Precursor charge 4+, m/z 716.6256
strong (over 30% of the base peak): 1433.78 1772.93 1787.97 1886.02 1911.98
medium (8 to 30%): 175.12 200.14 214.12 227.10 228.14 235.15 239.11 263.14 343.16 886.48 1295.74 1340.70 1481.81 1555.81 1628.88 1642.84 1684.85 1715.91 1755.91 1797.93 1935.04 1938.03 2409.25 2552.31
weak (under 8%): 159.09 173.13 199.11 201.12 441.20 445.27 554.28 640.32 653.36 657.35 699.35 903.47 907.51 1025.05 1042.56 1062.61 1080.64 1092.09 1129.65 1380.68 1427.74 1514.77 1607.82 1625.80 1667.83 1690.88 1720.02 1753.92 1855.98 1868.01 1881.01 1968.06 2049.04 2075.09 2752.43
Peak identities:
m/z 1340.70: y11
m/z 1755.91: y15
m/z 200.14: a2
m/z 343.16: b3
m/z 1642.84: y14
m/z 2552.31: b23
m/z 175.12: y1
m/z 228.14: b2
m/z 1514.77: y13
m/z 1968.06: y17
m/z 903.47: y7
m/z 1625.80: y14-NH3
m/z 1427.74: y12
m/z 657.35: y5-H2O
Top candidate: (+57.02)-GLDIPEVDLVIQSSPPKDVESYIHR - outside chance

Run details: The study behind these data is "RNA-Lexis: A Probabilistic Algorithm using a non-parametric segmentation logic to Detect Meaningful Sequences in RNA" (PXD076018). Sample from Homo sapiens. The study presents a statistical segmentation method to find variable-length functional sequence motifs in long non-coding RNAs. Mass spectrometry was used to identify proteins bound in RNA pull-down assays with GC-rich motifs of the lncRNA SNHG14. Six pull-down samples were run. Enzyme used for proteolysis: trypsin. Run on Orbitrap Exploris 480. Fragment peaks have been charge-reduced to 1+ wherever their charge could be determined.